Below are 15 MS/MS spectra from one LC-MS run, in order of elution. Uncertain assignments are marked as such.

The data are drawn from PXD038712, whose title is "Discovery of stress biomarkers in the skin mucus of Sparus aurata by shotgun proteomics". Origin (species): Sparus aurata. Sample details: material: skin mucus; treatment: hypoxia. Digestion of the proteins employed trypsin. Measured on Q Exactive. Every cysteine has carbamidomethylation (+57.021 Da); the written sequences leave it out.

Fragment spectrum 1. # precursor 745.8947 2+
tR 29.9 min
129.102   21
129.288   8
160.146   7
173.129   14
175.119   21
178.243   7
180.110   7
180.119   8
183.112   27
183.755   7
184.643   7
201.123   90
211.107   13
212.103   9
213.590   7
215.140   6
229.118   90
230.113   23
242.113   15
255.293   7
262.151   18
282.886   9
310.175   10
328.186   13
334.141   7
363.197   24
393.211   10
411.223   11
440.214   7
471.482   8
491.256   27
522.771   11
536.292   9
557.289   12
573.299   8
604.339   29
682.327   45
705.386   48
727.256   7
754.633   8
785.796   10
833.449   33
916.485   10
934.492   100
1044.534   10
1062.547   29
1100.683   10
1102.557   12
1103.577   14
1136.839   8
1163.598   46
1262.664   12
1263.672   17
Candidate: EVVTQTQTLQTSR, 0.99
Calculated monoisotopic mass: 1489.7736 Da
Observed mass: 1489.775 Da
Order not shown by the fragments: E1-V2
Labelled peaks: 175.119 -> y1, 262.151 -> y2, 363.197 -> y3, 491.256 -> y4, 604.339 -> y5, 705.386 -> y6, 833.449 -> y7, 934.492 -> y8, 1062.547 -> y9, 1163.598 -> y10, 1262.664 -> y11, 229.118 -> b2, 328.186 -> b3, 557.289 -> b5, 916.485 -> y8-H2O, 1044.534 -> y9-H2O, 522.771 -> y9-H2O^2, 573.299 -> y10-H2O^2, 211.107 -> b2-H2O, 310.175 -> b3-H2O, 411.223 -> b4-H2O, 201.123 -> a2, 212.103 -> TQ-H2O internal, 215.140 -> TL internal, 230.113 -> TQ internal, 1263.672 -> y11 isotope

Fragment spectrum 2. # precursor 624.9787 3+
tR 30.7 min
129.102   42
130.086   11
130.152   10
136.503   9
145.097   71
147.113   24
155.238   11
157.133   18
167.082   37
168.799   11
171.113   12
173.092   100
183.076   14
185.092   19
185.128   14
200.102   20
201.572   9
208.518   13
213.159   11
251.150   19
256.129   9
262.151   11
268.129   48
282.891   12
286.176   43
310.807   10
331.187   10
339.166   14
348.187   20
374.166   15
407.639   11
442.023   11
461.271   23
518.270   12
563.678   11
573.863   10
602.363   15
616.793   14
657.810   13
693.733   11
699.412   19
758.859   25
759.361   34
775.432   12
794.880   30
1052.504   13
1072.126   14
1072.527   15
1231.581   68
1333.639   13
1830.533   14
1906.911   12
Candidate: TAIAPSTPDDEKADISNK, 0.90
Calculated monoisotopic mass: 1871.9113 Da
Observed mass: 1871.914 Da
Order not shown by the fragments: T1-A2, P5-T7, P8-E11, K12-D14, S16-N17
Labelled peaks: 147.113 -> y1, 348.187 -> y3, 461.271 -> y4, 775.432 -> y7, 1231.581 -> y11, 758.859 -> y14^2, 173.092 -> b2, 286.176 -> b3, 129.102 -> y1-H2O, 130.086 -> y1-NH3, 657.810 -> y12-H2O^2, 145.097 -> a2, 256.129 -> APS internal, 759.361 -> y14^2 isotope

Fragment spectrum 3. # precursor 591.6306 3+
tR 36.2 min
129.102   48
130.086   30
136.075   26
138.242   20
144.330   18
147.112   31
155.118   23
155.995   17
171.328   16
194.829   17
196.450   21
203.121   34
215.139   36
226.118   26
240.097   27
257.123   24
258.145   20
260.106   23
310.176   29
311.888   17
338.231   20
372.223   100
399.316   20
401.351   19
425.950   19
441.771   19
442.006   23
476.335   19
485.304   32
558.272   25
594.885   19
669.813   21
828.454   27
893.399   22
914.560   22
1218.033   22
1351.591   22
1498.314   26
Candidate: VMQQAMQQSQQLPQK, 0.90
Calculated monoisotopic mass: 1771.8709 Da
Observed mass: 1771.870 Da
Order not shown by the fragments: V1-A5, M6-Q8, S9-Q11, P13-Q14
Labelled peaks: 147.112 -> y1, 372.223 -> y3, 485.304 -> y4, 828.454 -> y7, 558.272 -> b5, 129.102 -> y1-H2O, 130.086 -> y1-NH3, 258.145 -> y2-NH3, 203.121 -> a2

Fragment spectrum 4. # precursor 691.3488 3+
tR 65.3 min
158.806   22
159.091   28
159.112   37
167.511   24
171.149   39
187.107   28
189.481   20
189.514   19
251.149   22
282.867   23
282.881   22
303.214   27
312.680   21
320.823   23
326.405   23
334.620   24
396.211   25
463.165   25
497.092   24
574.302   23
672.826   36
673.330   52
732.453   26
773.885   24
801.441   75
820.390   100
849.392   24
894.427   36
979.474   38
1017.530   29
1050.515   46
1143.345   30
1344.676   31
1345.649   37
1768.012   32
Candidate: VSVVDIDPCASQPCQLRK, 0.60
Observed mass: 2071.025 Da
Labelled peaks: 303.214 -> y2, 801.441 -> y6, 672.826 -> y11^2, 187.107 -> b2, 159.112 -> a2, 673.330 -> y11^2 isotope

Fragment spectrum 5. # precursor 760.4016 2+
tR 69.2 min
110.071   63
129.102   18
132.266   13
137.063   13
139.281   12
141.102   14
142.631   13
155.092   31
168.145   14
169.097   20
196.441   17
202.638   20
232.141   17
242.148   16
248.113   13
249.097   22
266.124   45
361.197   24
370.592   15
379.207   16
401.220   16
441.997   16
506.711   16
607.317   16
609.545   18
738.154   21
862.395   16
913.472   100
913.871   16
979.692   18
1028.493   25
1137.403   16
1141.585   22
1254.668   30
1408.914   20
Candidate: HQLIDPVENLEGR, 0.90
Calculated monoisotopic mass: 1518.7791 Da
Observed mass: 1518.789 Da
Order not shown by the fragments: H1-Q2, P6-E11, G12-R13
Labelled peaks: 232.141 -> y2, 913.472 -> y8, 1028.493 -> y9, 1141.585 -> y10, 1254.668 -> y11, 266.124 -> b2, 379.207 -> b3, 607.317 -> b5, 248.113 -> b2-H2O, 249.097 -> b2-NH3, 361.197 -> b3-H2O, 242.148 -> QL internal, 110.071 -> immonium H

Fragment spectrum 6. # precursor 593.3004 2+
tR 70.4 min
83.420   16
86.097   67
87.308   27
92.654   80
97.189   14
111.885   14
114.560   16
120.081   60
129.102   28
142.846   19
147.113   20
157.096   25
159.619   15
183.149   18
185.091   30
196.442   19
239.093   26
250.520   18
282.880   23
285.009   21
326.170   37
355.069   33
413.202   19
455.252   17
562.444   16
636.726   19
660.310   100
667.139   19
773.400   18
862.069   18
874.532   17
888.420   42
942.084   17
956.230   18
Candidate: SPLDLPCEVR, 0.90
Calculated monoisotopic mass: 1184.5860 Da
Observed mass: 1184.586 Da
Order not shown by the fragments: S1-P2, P6-R10
Labelled peaks: 660.310 -> y5, 773.400 -> y6, 888.420 -> y7, 185.091 -> b2, 413.202 -> b4, 157.096 -> a2, 326.170 -> PLD internal, 86.097 -> immonium L/I

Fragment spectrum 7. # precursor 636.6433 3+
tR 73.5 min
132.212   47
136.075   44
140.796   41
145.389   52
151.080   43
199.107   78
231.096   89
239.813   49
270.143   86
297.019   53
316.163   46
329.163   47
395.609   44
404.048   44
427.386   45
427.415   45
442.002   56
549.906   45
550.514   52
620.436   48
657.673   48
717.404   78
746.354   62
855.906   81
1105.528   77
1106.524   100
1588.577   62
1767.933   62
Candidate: TPAFAESVSEGDVRWEK, 0.90
Calculated monoisotopic mass: 1906.9061 Da
Observed mass: 1906.908 Da
Order not shown by the fragments: T1-P2, A5-V8, S9-D12, V13-K17
Labelled peaks: 717.404 -> y5, 1105.528 -> y9, 746.354 -> y13^2, 199.107 -> b2, 270.143 -> b3, 316.163 -> PAF internal, 1106.524 -> y9 isotope

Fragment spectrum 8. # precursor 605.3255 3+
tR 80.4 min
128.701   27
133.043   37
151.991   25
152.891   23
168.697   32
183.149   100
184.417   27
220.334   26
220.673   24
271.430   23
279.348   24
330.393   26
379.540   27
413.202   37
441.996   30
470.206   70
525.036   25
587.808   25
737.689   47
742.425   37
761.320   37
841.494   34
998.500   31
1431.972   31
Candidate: LDRPFLVVICEHSTK, 0.60
Observed mass: 1812.955 Da
Labelled peaks: 761.320 -> y6, 742.425 -> b6, 841.494 -> b7, 133.043 -> immonium C(cam)

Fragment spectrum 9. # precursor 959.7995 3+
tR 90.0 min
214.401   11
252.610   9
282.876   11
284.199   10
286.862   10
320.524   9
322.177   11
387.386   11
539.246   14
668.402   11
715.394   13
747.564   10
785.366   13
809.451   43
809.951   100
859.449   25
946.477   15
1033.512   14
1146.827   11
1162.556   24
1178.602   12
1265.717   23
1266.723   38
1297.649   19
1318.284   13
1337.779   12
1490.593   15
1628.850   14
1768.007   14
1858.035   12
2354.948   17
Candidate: TAELSSSPSLSPSLGDSVESSGSPSLSSPK, 0.60
Observed mass: 2876.377 Da
Labelled peaks: 715.394 -> y7, 859.449 -> y9, 946.477 -> y10, 1033.512 -> y11, 1162.556 -> y12

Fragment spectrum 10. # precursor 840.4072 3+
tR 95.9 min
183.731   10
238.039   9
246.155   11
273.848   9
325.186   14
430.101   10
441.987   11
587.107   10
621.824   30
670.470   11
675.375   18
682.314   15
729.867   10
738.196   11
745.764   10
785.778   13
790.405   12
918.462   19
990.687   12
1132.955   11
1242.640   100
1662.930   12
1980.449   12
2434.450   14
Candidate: SSCSNVVSSAQGLPGAVQDQLTSAR, 0.60
Observed mass: 2518.200 Da
Labelled peaks: 246.155 -> y2, 675.375 -> y6, 790.405 -> y7, 918.462 -> y8, 1242.640 -> y12, 621.824 -> y12^2, 325.186 -> GLPG internal

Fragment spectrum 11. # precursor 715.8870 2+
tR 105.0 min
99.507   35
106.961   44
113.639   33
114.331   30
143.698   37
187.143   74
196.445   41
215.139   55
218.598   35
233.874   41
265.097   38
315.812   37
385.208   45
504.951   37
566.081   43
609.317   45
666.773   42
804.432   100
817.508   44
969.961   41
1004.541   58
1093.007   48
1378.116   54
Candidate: TLPDSLTTWQIR, 0.90
Calculated monoisotopic mass: 1429.7565 Da
Observed mass: 1429.759 Da
Order not shown by the fragments: T1-L2, P3-D4, S5-L6, T7-R12
Labelled peaks: 804.432 -> y6, 1004.541 -> y8, 215.139 -> b2, 609.317 -> b6-H2O, 187.143 -> a2

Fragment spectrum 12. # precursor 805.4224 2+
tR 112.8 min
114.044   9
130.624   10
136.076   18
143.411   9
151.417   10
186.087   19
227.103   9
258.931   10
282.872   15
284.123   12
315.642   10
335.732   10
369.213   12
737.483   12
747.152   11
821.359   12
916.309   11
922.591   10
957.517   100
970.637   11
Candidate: ANAPEGLPQLMDVVR, 0.60
Observed mass: 1608.830 Da
Labelled peaks: 957.517 -> y8, 186.087 -> b2, 284.123 -> PEG internal

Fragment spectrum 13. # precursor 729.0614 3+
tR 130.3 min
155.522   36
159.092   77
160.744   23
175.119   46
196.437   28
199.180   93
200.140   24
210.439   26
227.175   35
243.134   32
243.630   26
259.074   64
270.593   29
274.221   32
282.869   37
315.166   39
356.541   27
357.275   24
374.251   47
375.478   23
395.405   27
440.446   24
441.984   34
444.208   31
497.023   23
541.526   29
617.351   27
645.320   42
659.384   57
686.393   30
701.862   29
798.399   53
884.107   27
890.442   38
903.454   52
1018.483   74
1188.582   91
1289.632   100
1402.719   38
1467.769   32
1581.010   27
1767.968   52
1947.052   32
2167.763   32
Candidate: ILNSLELLTGLDEDAVDAKR, 0.90
Calculated monoisotopic mass: 2184.1638 Da
Observed mass: 2184.162 Da
Order not shown by the fragments: N3-L7, G10-L11, E13-D14, A15-D17, A18-K19
Labelled peaks: 175.119 -> y1, 374.251 -> y3, 659.384 -> y6, 903.454 -> y8, 1018.483 -> y9, 1188.582 -> y11, 1289.632 -> y12, 645.320 -> y12^2, 1402.719 -> y13, 701.862 -> y13^2, 227.175 -> b2, 199.180 -> a2, 315.166 -> LNS internal, 444.208 -> NSLE internal

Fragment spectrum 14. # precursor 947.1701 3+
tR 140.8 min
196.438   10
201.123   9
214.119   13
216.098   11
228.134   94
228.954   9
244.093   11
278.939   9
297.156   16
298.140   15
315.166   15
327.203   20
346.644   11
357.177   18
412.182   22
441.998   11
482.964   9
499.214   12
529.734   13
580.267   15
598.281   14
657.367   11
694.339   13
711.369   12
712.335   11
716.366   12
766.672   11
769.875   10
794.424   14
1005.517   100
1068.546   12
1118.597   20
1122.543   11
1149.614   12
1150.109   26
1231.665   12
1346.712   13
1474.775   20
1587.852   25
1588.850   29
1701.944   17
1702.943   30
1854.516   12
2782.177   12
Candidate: INVTNPAENSVIIQDLLPNHSYLFK, 0.90
Calculated monoisotopic mass: 2838.4916 Da
Observed mass: 2838.488 Da
Order not shown by the fragments: I1-N2, T4-N5, P6-I12, D15-L16, P18-N19, S21-K25
Labelled peaks: 657.367 -> y5, 794.424 -> y6, 1005.517 -> y8, 1118.597 -> y9, 1346.712 -> y11, 1474.775 -> y12, 1587.852 -> y13, 1149.614 -> y20^2, 228.134 -> b2, 327.203 -> b3, 1122.543 -> b11-NH3, 201.123 -> VT internal, 214.119 -> NV internal, 216.098 -> TN internal, 244.093 -> EN internal, 297.156 -> NVT-H2O internal, 298.140 -> PAE internal, 315.166 -> NVT internal, 357.177 -> IQD internal, 412.182 -> NPAE internal, 499.214 -> PAENS internal, 598.281 -> PAENSV internal, 1150.109 -> y20^2 isotope, 1588.850 -> y13 isotope

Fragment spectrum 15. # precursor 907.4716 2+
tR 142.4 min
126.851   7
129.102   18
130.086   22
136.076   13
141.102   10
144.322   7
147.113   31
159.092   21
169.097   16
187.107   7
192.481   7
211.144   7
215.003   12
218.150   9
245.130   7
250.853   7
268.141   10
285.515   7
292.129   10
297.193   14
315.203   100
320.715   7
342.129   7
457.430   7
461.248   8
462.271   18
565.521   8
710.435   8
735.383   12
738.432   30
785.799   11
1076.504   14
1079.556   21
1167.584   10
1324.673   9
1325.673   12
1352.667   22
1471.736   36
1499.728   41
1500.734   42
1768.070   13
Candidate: [Gln->pyro-Glu]-QRLPLFPEDSWFPAK, 0.99
Calculated monoisotopic mass: 1812.9199 Da
Observed mass: 1812.929 Da
Order not shown by the fragments: Q1-R2, L3-F6, P7-D9, S10-W11
Labelled peaks: 147.113 -> y1, 218.150 -> y2, 315.203 -> y3, 462.271 -> y4, 735.383 -> y6, 1076.504 -> y9, 268.141 -> b2, 738.432 -> b6, 1079.556 -> b9, 1352.667 -> b11, 1499.728 -> b12, 129.102 -> y1-H2O, 130.086 -> y1-NH3, 297.193 -> y3-H2O, 461.248 -> b4-NH3, 710.435 -> a6, 1324.673 -> a11, 1471.736 -> a12, 141.102 -> PA-CO internal, 169.097 -> PA internal, 211.144 -> LP internal, 245.130 -> FP internal, 342.129 -> PED internal, 159.092 -> immonium W, 1325.673 -> a11 isotope, 1500.734 -> b12 isotope